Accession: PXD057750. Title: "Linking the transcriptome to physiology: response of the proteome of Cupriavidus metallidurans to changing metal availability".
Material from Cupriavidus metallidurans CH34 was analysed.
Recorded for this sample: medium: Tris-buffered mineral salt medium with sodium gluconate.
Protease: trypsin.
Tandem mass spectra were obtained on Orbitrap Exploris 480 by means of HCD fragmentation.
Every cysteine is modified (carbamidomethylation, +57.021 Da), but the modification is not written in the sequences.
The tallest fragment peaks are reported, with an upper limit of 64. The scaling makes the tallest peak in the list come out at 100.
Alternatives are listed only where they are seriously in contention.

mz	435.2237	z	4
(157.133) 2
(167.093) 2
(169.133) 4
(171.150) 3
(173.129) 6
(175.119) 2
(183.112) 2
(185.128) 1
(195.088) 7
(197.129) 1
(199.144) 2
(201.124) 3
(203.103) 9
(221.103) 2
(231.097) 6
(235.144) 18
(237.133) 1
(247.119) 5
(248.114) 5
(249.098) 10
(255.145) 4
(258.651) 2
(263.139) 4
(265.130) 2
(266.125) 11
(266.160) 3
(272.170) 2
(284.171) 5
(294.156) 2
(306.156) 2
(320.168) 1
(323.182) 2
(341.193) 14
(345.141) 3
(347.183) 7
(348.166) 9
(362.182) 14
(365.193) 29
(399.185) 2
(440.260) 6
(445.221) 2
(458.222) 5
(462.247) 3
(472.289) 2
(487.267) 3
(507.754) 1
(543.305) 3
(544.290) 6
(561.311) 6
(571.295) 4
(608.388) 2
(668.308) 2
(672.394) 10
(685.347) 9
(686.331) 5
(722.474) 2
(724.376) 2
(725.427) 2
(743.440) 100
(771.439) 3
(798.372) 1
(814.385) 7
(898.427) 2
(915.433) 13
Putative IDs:
#1 QHVPVYVTENMVGHK: 0.99
Molecular formula: C77H120N22O22S
Calculated monoisotopic mass: 1736.8668 Da
Precursor error: -0.6 ppm
Matched intensity: 42%
Cleavages seen: 12 of 14
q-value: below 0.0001
Protein's organism: Cupriavidus metallidurans
Measured neutral mass: 1736.866 Da
Order not shown by the fragments: Q1-H2, H14-K15
Peaks accounted for:
(157.133) 2 = unknown
(167.093) 2 = unknown
(169.133) 4 = unknown
(171.150) 3 = unknown
(173.129) 6 = unknown
(175.119) 2 = unknown
(183.112) 2 = unknown
(185.128) 1 = unknown
(195.088) 7 = unknown
(197.129) 1 = unknown
(199.144) 2 = unknown
(201.124) 3 = unknown
(203.103) 9 = unknown
(221.103) 2 = unknown
(231.097) 6 = unknown
(235.144) 18 = unknown
(237.133) 1 = unknown
(247.119) 5 = unknown
(248.114) 5 = b2-H2O
(249.098) 10 = b2-NH3
(255.145) 4 = unknown
(258.651) 2 = unknown
(263.139) 4 = unknown
(265.130) 2 = unknown
(266.125) 11 = b2
(266.160) 3 = y2-H2O
(272.170) 2 = unknown
(284.171) 5 = y2
(294.156) 2 = internal VGH
(306.156) 2 = unknown
(320.168) 1 = unknown
(323.182) 2 = y3-H2O
(341.193) 14 = y3
(345.141) 3 = internal TEN
(347.183) 7 = b3-H2O
(348.166) 9 = b3-NH3
(362.182) 14 = unknown
(365.193) 29 = b3
(399.185) 2 = y7-NH3++
(440.260) 6 = y4
(445.221) 2 = b4-NH3
(458.222) 5 = y8++
(462.247) 3 = b4
(472.289) 2 = unknown
(487.267) 3 = unknown
(507.754) 1 = y9++
(543.305) 3 = b5-H2O
(544.290) 6 = b5-NH3
(561.311) 6 = b5
(571.295) 4 = y5
(608.388) 2 = unknown
(668.308) 2 = y6-NH3
(672.394) 10 = unknown
(685.347) 9 = y6
(686.331) 5 = unknown
(722.474) 2 = unknown
(724.376) 2 = b6
(725.427) 2 = unknown
(743.440) 100 = unknown
(771.439) 3 = unknown
(798.372) 1 = unknown
(814.385) 7 = y7
(898.427) 2 = unknown
(915.433) 13 = y8